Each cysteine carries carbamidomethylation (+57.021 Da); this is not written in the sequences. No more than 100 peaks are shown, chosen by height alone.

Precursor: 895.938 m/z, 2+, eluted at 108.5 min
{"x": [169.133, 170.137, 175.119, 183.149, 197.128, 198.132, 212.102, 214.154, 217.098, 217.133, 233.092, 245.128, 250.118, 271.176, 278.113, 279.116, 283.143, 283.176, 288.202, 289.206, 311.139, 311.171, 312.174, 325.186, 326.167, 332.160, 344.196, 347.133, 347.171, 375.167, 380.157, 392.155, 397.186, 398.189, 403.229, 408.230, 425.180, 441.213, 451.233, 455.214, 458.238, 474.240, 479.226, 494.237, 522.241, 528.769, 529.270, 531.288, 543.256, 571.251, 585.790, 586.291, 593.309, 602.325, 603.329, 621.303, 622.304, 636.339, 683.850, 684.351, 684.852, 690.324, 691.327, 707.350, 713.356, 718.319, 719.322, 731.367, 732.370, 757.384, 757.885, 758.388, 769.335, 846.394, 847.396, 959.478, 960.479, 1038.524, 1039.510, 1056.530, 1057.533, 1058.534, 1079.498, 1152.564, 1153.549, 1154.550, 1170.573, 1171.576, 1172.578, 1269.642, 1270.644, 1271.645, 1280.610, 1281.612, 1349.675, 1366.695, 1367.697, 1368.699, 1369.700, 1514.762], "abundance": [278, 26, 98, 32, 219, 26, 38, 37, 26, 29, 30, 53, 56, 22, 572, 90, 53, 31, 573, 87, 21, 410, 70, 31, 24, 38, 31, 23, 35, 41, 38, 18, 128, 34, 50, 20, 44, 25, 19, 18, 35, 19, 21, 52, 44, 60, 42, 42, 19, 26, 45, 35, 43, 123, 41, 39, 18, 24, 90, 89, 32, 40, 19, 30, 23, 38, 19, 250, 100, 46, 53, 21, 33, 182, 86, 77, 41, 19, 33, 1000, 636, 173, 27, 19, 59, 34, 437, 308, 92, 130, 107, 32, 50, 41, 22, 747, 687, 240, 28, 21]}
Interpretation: GGYFPVNPIDEAQDLR, probability 0.99
PTMs: none
Elemental formula: C80H119N21O26
Monoisotopic mass: 1789.8635 Da
Share of listed intensity explained: 91%
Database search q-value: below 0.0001
Protein match: Glutamine synthetase (glnA, Q5LR37)
Position in protein: 178-193
Residues whose order the peaks leave open: G1-Y3
What each peak is: 175.12 = y1 +R, 288.20 = y2 +L, 403.23 = y3 +D, 531.29 = y4 +Q, 602.33 = y5 +A, 731.37 = y6 +E, 846.39 = y7 +D, 959.48 = y8 +I, 1056.53 = y9 +P, 528.77 = y9++, 1170.57 = y10 +N, 585.79 = y10++, 1269.64 = y11 +V, 1366.70 = y12 +P, 683.85 = y12++, 757.38 = y13++ +F, 278.11 = b3 +GGY, 425.18 = b4 +F, 621.30 = b6 +PV, 271.18 = y2-NH3, 713.36 = y6-H2O, 1038.52 = y9-H2O, 1039.51 = y9-NH3, 1152.56 = y10-H2O, 1153.55 = y10-NH3, 1349.68 = y12-NH3, 718.32 = b7-NH3, 250.12 = a3, 397.19 = a4, 593.31 = a6, 169.13 = int PV-CO, 197.13 = int PV, 212.10 = int NP, 217.13 = int FP-CO, 245.13 = int FP, 283.14 = int YF-CO, 311.14 = int YF, 311.17 = int PVN, 325.19 = int NPI, 344.20 = int FPV, 455.21 = int PIDE, 458.24 = int FPVN, 170.14 = int PV-CO isotope, 198.13 = int PV isotope, 279.12 = b3 isotope, 289.21 = y2 isotope, 312.17 = int PVN isotope, 398.19 = a4 isotope, 529.27 = y9++ isotope, 586.29 = y10++ isotope, 603.33 = y5 isotope, 622.30 = b6 isotope, 684.35 = y12++ isotope, 684.85 = y12++ 2nd isotope, 719.32 = b7-NH3 isotope, 732.37 = y6 isotope, 757.89 = y13++ isotope, 758.39 = y13++ 2nd isotope, 847.40 = y7 isotope, 960.48 = y8 isotope, 1057.53 = y9 isotope, 1058.53 = y9 2nd isotope, 1154.55 = y10-NH3 isotope, 1171.58 = y10 isotope, 1172.58 = y10 2nd isotope, 1270.64 = y11 isotope, 1271.65 = y11 2nd isotope, 1367.70 = y12 isotope, 1368.70 = y12 2nd isotope, 1369.70 = y12 3rd isotope

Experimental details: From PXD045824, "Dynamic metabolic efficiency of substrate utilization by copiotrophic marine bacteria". Species listed for the study: Alteromonas macleodii and Ruegeria pomeroyi DSS-3. Protein extracts, tryptic digest; trap and C18 Reprosil-Gold nanoLC column, 190 min formic acid/acetonitrile gradient; Orbitrap Fusion, orbitrap MS1 at 240000 resolution, data-dependent ion-trap MS/MS, label-free. Recorded for this sample: strain: DSS-3; material: cells; medium: acetate. Digestion of the proteins employed trypsin. What were the spectra measured on? Orbitrap Fusion.